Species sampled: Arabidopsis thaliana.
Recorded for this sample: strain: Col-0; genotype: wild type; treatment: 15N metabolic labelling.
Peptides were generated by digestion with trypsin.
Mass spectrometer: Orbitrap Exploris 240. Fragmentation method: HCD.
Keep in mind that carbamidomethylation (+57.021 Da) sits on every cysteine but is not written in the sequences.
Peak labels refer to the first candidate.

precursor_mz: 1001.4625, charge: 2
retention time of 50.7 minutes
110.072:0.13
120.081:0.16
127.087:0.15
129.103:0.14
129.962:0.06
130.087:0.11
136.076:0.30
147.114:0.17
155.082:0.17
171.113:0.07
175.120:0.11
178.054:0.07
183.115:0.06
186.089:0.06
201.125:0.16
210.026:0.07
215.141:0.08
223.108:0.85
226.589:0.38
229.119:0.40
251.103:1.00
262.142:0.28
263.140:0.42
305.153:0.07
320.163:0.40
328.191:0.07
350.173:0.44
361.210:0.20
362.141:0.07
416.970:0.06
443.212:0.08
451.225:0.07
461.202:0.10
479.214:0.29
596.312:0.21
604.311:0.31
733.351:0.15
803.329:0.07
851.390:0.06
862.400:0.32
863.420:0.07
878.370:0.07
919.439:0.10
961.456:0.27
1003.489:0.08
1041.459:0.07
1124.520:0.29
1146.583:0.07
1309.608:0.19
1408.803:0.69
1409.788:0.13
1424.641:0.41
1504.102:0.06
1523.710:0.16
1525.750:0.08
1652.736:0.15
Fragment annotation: y1-H2O (129.103), y1-NH3 (130.087), immonium Y (136.076), y1 (147.114), internal GQ (186.089), internal VE-CO (201.125), a2 (223.108), internal VE (229.119), b2 (251.103), y2 (262.142), internal YV (263.140), internal VEV (328.191), b3 (350.173), y3 (361.210), b4-H2O (461.202), b4 (479.214), y5 (604.311), y6 (733.351), y7 (862.400), y8 (961.456), b9 (1041.459), y9 (1124.520), y11 (1309.608), y12 (1424.641), y13 (1523.710), y14 (1652.736)
Matches:
1. SYVEVDGQYVEEGWVDK (very high)
PTMs: none | Molecular formula: C90H128N20O32 | Precursor mass error: +5.0 ppm | Bond coverage: 13 of 16 | Taxon: Arabidopsis thaliana | Measured neutral mass: 2000.910 Da